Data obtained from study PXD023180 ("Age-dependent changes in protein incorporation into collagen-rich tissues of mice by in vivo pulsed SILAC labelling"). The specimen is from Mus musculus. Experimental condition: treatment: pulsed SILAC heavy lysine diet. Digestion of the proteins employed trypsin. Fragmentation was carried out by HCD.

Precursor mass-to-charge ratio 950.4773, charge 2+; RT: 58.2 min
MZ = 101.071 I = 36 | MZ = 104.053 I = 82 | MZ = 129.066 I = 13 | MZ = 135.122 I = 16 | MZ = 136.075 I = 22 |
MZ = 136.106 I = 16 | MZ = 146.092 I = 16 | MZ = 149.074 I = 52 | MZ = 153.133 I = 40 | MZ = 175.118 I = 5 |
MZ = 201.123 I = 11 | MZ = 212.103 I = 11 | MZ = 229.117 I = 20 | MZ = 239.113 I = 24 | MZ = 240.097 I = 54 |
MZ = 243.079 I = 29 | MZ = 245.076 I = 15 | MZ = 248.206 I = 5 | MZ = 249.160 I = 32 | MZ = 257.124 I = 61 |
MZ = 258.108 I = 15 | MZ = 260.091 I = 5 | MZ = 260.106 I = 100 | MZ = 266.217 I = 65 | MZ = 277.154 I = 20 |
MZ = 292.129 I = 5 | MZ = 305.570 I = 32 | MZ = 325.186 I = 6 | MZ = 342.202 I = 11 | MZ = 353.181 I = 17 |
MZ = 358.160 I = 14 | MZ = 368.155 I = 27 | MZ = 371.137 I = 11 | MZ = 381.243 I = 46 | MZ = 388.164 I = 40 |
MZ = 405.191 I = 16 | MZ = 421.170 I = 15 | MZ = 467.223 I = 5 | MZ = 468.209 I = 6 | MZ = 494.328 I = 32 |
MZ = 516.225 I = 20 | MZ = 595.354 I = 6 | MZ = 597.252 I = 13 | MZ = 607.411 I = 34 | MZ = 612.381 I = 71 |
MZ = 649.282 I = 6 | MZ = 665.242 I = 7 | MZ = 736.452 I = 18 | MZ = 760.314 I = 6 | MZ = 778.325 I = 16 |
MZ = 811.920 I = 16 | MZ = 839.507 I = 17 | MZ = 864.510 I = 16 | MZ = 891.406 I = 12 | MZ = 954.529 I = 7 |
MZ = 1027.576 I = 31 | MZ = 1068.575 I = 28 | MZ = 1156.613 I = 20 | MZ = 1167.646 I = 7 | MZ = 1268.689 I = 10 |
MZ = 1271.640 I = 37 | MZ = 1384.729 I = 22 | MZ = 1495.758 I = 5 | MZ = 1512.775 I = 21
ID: MQQQLDEYQELLDIK[Label:13C(6)] 0.99
Modifications: a heavy SILAC label on K15
Molecular formula: C76[13C]6H132N20O29S
Precursor mass error: +0.5 ppm
Intensity explained: 67%
Protein's organism: Mus musculus
Measured neutral mass: 1898.940 Da
Order taken from the database: M1-Q2
Fragment annotation: imm(Q) = 101.071, imm(M) = 104.053, y1-H2O = 135.122, imm(Y) = 136.075, y1-NH3 = 136.106, y1 = 153.133, LD-CO internal = 201.123, LD internal = 229.117, QE-H2O internal = 240.097, b2-NH3 = 243.079, DE internal = 245.076, y2-H2O = 248.206, QQ internal = 257.124, QE internal = 258.108, b2 = 260.106, y2 = 266.217, YQ internal = 292.129, LLD internal = 342.202, LDE internal = 358.160, b3-NH3 = 371.137, y3 = 381.243, b3 = 388.164, EYQ internal = 421.170, y4 = 494.328, b4 = 516.225, y5 = 607.411, y6 = 736.452, y13-H2O++ = 811.920, y7 = 864.510, y8 = 1027.576, y9 = 1156.613, y10 = 1271.640, y11 = 1384.729, y12-NH3 = 1495.758, y12 = 1512.775